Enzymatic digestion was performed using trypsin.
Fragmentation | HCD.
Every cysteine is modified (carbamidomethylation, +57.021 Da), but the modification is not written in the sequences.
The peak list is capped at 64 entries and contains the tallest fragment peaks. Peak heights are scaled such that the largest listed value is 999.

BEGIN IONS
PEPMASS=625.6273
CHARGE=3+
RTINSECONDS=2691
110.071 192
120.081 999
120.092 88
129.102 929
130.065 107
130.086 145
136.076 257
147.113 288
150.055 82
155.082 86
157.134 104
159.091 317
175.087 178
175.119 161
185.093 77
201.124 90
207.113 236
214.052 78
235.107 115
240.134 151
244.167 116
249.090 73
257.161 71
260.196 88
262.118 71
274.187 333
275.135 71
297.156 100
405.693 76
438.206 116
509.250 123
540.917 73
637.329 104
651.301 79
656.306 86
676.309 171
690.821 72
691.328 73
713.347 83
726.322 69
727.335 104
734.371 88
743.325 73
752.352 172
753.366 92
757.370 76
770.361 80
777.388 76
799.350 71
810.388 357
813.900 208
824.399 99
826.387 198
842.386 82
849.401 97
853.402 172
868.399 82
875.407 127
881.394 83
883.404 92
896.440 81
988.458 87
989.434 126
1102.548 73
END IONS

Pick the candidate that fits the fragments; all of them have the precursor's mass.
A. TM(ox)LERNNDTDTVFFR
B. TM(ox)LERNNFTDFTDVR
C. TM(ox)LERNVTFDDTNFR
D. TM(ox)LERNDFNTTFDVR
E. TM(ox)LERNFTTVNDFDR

B, TM(ox)LERNNFTDFTDVR.

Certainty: 99%
Peak assignments: 175.119 -> y1; 274.187 -> y2; 637.329 -> y5; 752.352 -> y6; 853.402 -> y7; 757.370 -> y12++; 813.900 -> y13++; 249.090 -> b2; 875.407 -> b7; 438.206 -> b7++; 257.161 -> y2-NH3; 185.093 -> b2-CH4SO; 842.386 -> b14-NH3++; 120.081 -> F immonium